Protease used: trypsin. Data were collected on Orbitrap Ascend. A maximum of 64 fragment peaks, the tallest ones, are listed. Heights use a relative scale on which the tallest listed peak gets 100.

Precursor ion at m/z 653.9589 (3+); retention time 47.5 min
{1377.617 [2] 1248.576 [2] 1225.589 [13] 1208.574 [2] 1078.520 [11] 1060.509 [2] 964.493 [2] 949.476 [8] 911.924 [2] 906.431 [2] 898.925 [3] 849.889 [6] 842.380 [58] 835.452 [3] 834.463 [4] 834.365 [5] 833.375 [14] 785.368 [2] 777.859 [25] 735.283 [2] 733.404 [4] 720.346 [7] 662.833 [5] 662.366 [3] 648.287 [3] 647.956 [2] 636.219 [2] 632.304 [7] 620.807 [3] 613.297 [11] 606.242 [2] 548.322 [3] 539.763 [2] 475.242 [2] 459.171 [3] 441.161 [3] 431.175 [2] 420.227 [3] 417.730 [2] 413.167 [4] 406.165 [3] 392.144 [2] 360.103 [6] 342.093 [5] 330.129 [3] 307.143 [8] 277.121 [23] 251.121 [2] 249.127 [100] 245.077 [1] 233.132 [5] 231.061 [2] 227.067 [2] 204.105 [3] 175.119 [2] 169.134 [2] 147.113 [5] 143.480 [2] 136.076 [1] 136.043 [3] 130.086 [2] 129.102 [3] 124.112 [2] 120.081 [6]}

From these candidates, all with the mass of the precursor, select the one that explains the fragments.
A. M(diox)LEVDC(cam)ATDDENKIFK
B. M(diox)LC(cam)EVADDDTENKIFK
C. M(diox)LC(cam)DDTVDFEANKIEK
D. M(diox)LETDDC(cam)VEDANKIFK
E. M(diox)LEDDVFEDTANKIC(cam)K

Option E. Number of matched b and y ions: 6 for A, 4 for B, 4 for C, 8 for D and 22 for E.

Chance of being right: 0.90
Ion assignments: 249.127 = a2, 842.380 = y14²⁺, 777.859 = y13²⁺, 277.121 = b2, 833.375 = y14-H2O²⁺, 1225.589 = y10, 1078.520 = y9, 613.297 = y10²⁺, 307.143 = y2, 949.476 = y8, 720.346 = y12²⁺, 360.103 = int. EDD, 120.081 = Imm-F, 147.113 = y1, 342.093 = int. EDD-H2O, 662.833 = y11²⁺, 733.404 = y6, 406.165 = b3, 129.102 = y1-H2O, 330.129 = int. DDV, 420.227 = y3, 898.925 = y15²⁺, 648.287 = precursor-NH3³⁺, 662.366 = y5, 459.171 = int. EDDV, 136.043 = a1, 548.322 = y4, 130.086 = y1-NH3, 539.763 = y9²⁺, 392.144 = int. FED, 647.956 = precursor-H2O³⁺, 231.061 = int. DD, 735.283 = b6, 1060.509 = y9-H2O, 417.730 = y7²⁺, 227.067 = int. ED-H2O, 475.242 = y8²⁺, 636.219 = b5, 245.077 = int. ED